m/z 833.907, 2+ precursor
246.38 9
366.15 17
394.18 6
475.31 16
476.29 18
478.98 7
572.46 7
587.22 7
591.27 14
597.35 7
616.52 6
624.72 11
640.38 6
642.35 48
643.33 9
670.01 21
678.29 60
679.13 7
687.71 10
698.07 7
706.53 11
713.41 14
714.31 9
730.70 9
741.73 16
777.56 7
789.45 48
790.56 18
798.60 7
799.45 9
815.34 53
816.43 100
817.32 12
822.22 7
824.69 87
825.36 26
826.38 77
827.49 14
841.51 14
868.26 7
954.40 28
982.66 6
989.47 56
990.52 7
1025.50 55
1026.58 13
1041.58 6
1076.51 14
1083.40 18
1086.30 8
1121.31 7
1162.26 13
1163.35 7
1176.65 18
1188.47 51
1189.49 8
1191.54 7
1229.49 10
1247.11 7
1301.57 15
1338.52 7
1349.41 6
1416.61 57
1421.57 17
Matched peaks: 476.29 is y4; 591.27 is y5 +D; 678.29 is y6 +S; 841.51 is y7 +Y; 954.40 is y8 +L; 1025.50 is y9 +A; 1188.47 is y10 +Y; 1301.57 is y11 +L; 1416.61 is y12 +D; 777.56 is y13^2 +H; 366.15 is b3 +LHD; 642.35 is b5 +LY; 713.41 is b6 +A; 826.38 is b7 +L; 989.47 is b8 +Y; 1076.51 is b9 +S; 1191.54 is b10 +D; 1421.57 is b12 +TE; 824.69 is prec-H2O^2; 643.33 is b5 13C; 679.13 is y6 13C; 827.49 is b7 13C; 990.52 is b8 13C; 1026.58 is y9 13C; 1189.49 is y10 13C
Candidate peptides:
1. LHDLYALYSDTEAR	secure
Explained intensity: 56%
Backbone bonds with an ion: 11 of 13
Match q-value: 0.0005
Protein's organism: Butyrivibrio fibrisolvens
Neutral mass: 1665.799 Da
Stretches of unproven order: T11-E12, A13-R14

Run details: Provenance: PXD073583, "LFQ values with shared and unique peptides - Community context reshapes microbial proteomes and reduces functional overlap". Recorded for this sample: medium: YCFA medium. The proteins underwent trypsin digestion. Peptides were fragmented with CID. Fragment masses are of low resolution, good to about 0.5 m/z.